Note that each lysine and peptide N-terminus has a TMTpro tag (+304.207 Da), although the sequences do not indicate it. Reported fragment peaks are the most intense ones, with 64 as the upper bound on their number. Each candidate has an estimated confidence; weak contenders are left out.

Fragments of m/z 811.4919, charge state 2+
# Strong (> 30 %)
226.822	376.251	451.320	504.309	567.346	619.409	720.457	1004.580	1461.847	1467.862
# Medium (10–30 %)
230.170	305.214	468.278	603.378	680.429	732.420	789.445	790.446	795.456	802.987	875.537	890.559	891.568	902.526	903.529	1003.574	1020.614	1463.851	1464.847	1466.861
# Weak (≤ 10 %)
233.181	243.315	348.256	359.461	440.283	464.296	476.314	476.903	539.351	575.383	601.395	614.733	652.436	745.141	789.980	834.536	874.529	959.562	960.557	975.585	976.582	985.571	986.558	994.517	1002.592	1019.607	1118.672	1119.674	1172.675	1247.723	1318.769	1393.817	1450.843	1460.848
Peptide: AQVEGLTPAK
Confidence: confident
PTMs: only the fixed ones; Monoisotopic mass: 1620.9696 Da; Mass error: -0.2 ppm; Cleavages seen: 8 of 9; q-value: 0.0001; Protein: Efflux transporter (nolG, Q6MIU0); Measured neutral mass: 1620.969 Da; Order not fixed by the main ion series: P8-A9
Explained peaks: 619.409 y3; 504.309 b2; 376.251 b1; 451.320 y1; 720.457 y4; 603.378 b3; 1003.574 b7; 732.420 b4; 305.214 intact tag; 902.526 b6; 890.559 y6; 789.445 b5; 1019.607 y7; 348.256 a1; 874.529 a6; 575.383 a3; 1118.672 y8; 476.314 a2; 975.585 a7; 985.571 b7-H2O; 601.395 y3-H2O

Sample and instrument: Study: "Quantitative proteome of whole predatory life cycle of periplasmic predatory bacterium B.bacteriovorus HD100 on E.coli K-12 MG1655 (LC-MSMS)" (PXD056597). The sample comes from Bdellovibrio bacteriovorus HD100. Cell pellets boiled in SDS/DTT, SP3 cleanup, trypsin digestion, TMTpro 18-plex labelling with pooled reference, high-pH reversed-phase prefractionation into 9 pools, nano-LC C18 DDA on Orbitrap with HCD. Recorded for this sample: strain: HD100 and K-12 MG1655; material: cell pellet; genotype: wild type; medium: Ca/HEPES buffer. Proteolytic enzyme: trypsin. The peptides were measured on Orbitrap Fusion Lumos.